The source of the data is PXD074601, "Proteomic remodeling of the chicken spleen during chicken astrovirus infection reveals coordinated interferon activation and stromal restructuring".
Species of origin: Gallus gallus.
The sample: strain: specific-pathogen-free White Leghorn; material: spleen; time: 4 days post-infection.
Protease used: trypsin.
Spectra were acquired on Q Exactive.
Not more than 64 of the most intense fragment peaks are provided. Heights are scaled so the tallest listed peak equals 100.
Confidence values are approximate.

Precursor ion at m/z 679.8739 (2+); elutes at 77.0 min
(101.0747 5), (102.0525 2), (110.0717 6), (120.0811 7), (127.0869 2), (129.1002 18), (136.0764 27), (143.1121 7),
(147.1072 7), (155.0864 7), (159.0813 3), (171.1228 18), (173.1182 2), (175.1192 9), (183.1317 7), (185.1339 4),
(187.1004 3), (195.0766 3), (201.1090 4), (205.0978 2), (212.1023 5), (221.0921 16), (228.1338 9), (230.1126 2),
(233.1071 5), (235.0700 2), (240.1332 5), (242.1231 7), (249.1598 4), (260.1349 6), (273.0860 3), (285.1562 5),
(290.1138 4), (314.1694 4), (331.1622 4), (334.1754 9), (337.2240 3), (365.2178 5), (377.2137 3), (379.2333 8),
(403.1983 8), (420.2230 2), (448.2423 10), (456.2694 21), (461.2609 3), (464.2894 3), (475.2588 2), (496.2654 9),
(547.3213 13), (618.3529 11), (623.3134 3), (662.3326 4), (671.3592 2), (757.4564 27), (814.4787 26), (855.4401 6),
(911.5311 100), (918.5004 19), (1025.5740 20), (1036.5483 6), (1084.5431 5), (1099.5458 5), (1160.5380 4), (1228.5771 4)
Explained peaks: imm Y (136.0764) | y1 (175.1192) | internal NP (212.1023) | b2 (221.0921) | internal IN (228.1338) | internal GIN (285.1562) | b3 (334.1754) | internal PGPI (365.2178) | y3 (377.2137) | y7^2 (379.2333) | y9^2 (456.2694) | internal PGPIV (464.2894) | y5 (547.3213) | precursor-17^2 (671.3592) | y7 (757.4564) | y8 (814.4787) | y9 (911.5311) | y10 (1025.5740)
First choice: YGINPGPIVATTR
Reliability: 99%
PTMs: none
Elemental formula: C61H99N17O18
Share of listed intensity explained: 54%
Neutral mass: 1357.733 Da